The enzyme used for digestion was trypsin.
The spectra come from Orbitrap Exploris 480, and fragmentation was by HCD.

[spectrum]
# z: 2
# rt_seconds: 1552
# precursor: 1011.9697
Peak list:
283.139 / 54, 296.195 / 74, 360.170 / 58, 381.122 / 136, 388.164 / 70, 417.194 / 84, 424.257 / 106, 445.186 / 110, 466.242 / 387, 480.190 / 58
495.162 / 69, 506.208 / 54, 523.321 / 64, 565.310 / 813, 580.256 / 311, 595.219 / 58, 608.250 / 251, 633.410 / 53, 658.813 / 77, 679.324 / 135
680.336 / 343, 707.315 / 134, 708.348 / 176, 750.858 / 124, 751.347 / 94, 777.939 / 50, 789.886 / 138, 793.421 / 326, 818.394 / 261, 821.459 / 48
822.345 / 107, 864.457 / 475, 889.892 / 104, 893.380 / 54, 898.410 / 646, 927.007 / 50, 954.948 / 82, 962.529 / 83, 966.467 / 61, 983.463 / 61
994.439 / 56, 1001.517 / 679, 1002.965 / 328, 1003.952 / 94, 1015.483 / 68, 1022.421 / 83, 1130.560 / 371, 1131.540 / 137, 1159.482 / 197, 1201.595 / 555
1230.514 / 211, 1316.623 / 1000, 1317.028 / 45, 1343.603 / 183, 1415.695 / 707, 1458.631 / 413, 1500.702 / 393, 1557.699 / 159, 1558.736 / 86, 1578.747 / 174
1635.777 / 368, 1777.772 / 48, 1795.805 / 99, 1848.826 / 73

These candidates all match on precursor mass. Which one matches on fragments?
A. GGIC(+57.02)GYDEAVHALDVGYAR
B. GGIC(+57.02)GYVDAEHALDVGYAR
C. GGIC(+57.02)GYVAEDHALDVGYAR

It is B, GGIC(+57.02)GYVDAEHALDVGYAR.

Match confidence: 0.99
What each peak is: 466.242 y4, 565.310 y5, 680.336 y6, 793.421 y7, 864.457 y8, 1001.517 y9, 1130.560 y10, 1201.595 y11, 1316.623 y12, 658.813 y12 2+, 1415.695 y13, 708.348 y13 2+, 1578.747 y14, 789.886 y14 2+, 1635.777 y15, 818.394 y15 2+, 1795.805 y16, 898.410 y16 2+, 954.948 y17 2+, 983.463 y18 2+, 388.164 b4, 445.186 b5, 608.250 b6, 707.315 b7, 822.345 b8, 893.380 b9, 1022.421 b10, 1159.482 b11, 1230.514 b12, 1343.603 b13, 1458.631 b14, 1557.699 b15, 1777.772 b17, 1848.826 b18, 889.892 y16-NH3 2+, 360.170 a4, 417.194 a5, 580.256 a6, 679.324 a7, 1002.965 prec-H2O 2+, 381.122 internal-C(+57.02)GY, 480.190 internal-C(+57.02)GYV